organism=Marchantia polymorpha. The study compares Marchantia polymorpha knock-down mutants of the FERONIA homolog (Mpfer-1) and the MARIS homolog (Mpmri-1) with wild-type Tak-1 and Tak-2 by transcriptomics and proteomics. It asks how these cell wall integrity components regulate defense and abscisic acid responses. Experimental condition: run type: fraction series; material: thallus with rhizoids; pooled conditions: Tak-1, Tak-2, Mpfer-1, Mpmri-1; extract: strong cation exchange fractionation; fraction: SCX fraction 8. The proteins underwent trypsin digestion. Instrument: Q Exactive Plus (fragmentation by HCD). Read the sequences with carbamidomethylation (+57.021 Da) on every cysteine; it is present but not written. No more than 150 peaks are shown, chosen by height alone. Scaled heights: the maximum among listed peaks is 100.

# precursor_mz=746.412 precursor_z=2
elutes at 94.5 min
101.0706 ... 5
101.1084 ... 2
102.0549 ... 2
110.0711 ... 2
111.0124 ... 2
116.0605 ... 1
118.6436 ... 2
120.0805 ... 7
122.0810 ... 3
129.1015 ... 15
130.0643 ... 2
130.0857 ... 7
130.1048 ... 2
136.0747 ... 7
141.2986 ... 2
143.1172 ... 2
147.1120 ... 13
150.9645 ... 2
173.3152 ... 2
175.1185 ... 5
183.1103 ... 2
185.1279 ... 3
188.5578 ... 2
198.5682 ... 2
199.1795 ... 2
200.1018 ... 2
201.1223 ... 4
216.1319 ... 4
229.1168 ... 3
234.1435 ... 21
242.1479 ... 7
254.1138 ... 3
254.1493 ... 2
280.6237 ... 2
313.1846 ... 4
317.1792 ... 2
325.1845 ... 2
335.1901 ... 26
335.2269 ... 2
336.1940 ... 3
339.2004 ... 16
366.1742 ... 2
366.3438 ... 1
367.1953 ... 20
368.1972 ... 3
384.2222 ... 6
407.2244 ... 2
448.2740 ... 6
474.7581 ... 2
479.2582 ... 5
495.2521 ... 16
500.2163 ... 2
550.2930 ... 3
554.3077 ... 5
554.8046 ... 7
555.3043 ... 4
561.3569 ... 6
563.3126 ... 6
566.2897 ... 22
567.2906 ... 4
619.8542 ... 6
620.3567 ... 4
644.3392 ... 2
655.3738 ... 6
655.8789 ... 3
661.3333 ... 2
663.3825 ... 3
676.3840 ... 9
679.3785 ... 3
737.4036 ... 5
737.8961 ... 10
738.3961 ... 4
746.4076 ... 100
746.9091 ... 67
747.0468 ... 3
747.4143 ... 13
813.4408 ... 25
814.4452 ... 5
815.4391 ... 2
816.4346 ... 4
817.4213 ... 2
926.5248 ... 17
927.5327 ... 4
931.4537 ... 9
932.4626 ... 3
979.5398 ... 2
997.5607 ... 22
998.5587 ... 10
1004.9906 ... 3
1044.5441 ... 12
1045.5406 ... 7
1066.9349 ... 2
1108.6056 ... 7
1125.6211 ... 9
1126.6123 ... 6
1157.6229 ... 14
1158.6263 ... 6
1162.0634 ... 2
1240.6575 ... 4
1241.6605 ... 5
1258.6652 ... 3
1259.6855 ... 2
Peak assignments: 147.1120 -> y1 +K; 234.1435 -> y2 +S; 335.1901 -> y3 +T; 448.2740 -> y4 +I; 561.3569 -> y5 +L; 676.3840 -> y6 +D; 813.4408 -> y7 +H; 407.2244 -> y7^2; 926.5248 -> y8 +L; 997.5607 -> y9 +A; 1125.6211 -> y10 +Q; 563.3126 -> y10^2; 619.8542 -> y11^2 +L; 655.3738 -> y12^2 +A; 254.1138 -> b3 +(-17.03)-QAA; 367.1953 -> b4 +L; 495.2521 -> b5 +Q; 566.2897 -> b6 +A; 679.3785 -> b7 +L; 816.4346 -> b8 +H; 931.4537 -> b9 +D; 1044.5441 -> b10 +L; 1157.6229 -> b11 +I; 1258.6652 -> b12 +T; 129.1015 -> y1-H2O; 130.0857 -> y1-NH3; 216.1319 -> y2-H2O; 317.1792 -> y3-H2O; 554.3077 -> y10-H2O^2; 554.8046 -> y10-NH3^2; 1240.6575 -> b12-H2O; 339.2004 -> a4; 737.4036 -> precursor-H2O^2; 737.8961 -> precursor-NH3^2; 746.4076 -> precursor^2; 185.1279 -> AL internal; 200.1018 -> QA internal; 201.1223 -> DL-CO internal; 229.1168 -> DL internal; 242.1479 -> LQ internal; 313.1846 -> ALQ internal; 366.1742 -> LHD internal; 384.2222 -> AALQ internal; 479.2582 -> LHDL internal; 101.0706 -> Q immonium; 110.0711 -> H immonium; 130.1048 -> y1-H2O+i; 336.1940 -> y3+i; 368.1972 -> b4+i; 555.3043 -> y10-NH3^2+i; 567.2906 -> b6+i; 620.3567 -> y11^2+i; 655.8789 -> y12^2+i; 738.3961 -> precursor-NH3^2+i; 746.9091 -> precursor^2+i; 747.4143 -> precursor^2+2i; 814.4452 -> y7+i; 927.5327 -> y8+i; 932.4626 -> b9+i; 998.5587 -> y9+i; 1045.5406 -> b10+i; 1158.6263 -> b11+i; 1241.6605 -> b12-H2O+i
Candidates, best first:
* (-17.03)-QAALQALHDLITSK (0.99)
Molecular formula: C66H110N18O21 | Calculated monoisotopic mass: 1490.8093 Da | Matched intensity: 87% | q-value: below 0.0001